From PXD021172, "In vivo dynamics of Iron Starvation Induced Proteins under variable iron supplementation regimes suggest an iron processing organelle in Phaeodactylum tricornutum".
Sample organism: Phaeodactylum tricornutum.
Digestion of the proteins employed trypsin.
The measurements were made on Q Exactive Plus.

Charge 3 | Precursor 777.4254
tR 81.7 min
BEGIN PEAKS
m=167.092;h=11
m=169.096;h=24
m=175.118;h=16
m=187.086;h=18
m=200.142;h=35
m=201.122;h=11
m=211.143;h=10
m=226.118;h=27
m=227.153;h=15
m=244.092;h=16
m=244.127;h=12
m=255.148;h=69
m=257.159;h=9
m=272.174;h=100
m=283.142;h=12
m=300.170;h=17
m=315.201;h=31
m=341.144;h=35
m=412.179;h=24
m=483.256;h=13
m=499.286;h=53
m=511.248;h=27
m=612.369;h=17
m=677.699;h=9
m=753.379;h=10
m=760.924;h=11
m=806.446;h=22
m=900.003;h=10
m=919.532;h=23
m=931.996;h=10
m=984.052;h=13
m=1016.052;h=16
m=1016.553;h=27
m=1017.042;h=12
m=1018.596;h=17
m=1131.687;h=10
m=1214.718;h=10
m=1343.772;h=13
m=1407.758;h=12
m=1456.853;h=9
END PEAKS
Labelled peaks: 169.096 = internal PA | 201.122 = y2-NH3 | 211.143 = internal LP | 226.118 = internal PAG | 244.092 = internal AGD | 272.174 = a2 | 300.170 = b2 | 315.201 = y3 | 341.144 = internal PAGD | 412.179 = internal PAGDA | 499.286 = y5 | 511.248 = internal PAGDAV | 612.369 = y6 | 677.699 = y19+++ | 760.924 = y13++ | 806.446 = y7 | 900.003 = y17-CH4SO++ | 919.532 = y8 | 931.996 = y17++ | 984.052 = y19-CH4SO++ | 1016.052 = y19++ | 1016.553 = y19++ iso1 | 1018.596 = y9 | 1131.687 = y10 | 1214.718 = y11-CH4SO | 1407.758 = y12 | 1456.853 = y13-CH4SO
Sequence: WLPAGDAVLEM(+15.99)IVLH(+57.02)LPSPAK
Conf.: 0.90
Monoisotopic mass: 2329.2504 Da; From protein: Tr-type G domain-containing protein (PTTT1_LOCUS10886, A0A8J9X1A3); Protein positions: 232-252; Taxon: Phaeodactylum tricornutum; Neutral mass: 2329.254 Da; Residues whose order the peaks leave open: W1-L2, P3-A4, G5-V8, E10-M11, P17-S18, P19-K21